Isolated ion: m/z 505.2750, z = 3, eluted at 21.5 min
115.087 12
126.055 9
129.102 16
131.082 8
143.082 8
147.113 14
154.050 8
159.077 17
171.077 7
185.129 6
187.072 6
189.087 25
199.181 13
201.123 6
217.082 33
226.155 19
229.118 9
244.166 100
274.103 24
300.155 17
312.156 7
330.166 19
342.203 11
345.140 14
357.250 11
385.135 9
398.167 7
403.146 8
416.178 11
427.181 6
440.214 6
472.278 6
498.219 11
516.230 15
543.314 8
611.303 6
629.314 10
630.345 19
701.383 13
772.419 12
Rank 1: SELIDAIAASADLPK 50%; or SELIDAIAASADIPK 50%
Measured neutral mass: 1512.803 Da
Identified fragments under the best match: 115.087 = int(AA-CO), 129.102 = y1-H2O, 131.082 = int(AS-CO), 143.082 = int(AA), 147.113 = y1, 159.077 = int(AS), 185.129 = int(AI), 187.072 = int(DA), 189.087 = a2, 201.123 = int(ID-CO), 217.082 = b2, 226.155 = y2-H2O, 229.118 = int(ID), 244.166 = y2, 274.103 = int(SAD), 300.155 = int(IDA), 312.156 = b3-H2O, 330.166 = b3, 342.203 = int(LID), 345.140 = int(ASAD), 357.250 = y3, 472.278 = y4, 543.314 = y5, 611.303 = b6-H2O, 629.314 = b6, 630.345 = y6, 701.383 = y7, 772.419 = y8

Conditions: The peptides come from proteins digested with trypsin. The mass spectrometer used was Q Exactive, with HCD as the fragmentation method.